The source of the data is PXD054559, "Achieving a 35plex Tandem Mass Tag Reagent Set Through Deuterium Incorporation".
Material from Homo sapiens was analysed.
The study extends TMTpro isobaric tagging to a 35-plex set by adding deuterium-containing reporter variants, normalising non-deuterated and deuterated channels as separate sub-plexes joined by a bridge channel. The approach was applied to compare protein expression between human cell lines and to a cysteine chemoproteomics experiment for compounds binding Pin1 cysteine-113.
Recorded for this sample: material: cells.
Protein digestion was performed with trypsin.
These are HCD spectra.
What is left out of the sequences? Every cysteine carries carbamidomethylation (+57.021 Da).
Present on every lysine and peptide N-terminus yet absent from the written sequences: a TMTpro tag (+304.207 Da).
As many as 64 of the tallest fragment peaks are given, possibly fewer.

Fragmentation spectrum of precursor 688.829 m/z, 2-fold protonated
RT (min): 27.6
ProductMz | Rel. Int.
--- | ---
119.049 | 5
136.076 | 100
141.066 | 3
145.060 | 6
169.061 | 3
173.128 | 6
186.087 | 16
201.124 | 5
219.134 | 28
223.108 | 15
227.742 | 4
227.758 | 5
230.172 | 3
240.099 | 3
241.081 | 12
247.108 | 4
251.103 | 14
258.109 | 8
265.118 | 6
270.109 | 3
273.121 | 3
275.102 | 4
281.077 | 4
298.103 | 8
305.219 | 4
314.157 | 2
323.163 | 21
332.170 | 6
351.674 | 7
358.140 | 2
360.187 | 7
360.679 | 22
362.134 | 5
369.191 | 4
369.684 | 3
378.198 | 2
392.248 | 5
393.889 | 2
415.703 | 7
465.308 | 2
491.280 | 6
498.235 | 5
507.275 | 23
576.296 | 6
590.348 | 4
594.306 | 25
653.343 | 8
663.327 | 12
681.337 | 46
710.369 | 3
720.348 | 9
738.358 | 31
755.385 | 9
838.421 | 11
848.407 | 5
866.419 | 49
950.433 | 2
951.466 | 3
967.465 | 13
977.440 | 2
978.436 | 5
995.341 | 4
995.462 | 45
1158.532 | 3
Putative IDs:
1) SDSSGQEYSL [99%]
Calculated monoisotopic mass: 1375.6428 Da
Share of listed intensity explained: 71%
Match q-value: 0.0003
Source protein: BTB/POZ domain-containing protein KCTD3 (KCTD3, Q9Y597)
Species: Homo sapiens
Residues the ladder does not order: S9-L10
Interpreted peaks: y2 = 219.134, b1 = 392.248, b2 = 507.275, b3 = 594.306, b4 = 681.337, b5 = 738.358, b6 = 866.419, b7 = 995.462, b8 = 1158.532, y2-H2O = 201.124, b3-H2O = 576.296, b4-H2O = 663.327, b5-H2O = 720.348, b6-H2O = 848.407, b7-NH3 = 978.436, a4 = 653.343, a5 = 710.369, a6 = 838.421, a7 = 967.465, internal-SG = 145.060, internal-GQ = 186.087, internal-YS-CO = 223.108, internal-QE-H2O = 240.099, internal-YS = 251.103, internal-QE = 258.109, internal-SGQ = 273.121, immonium Y = 136.076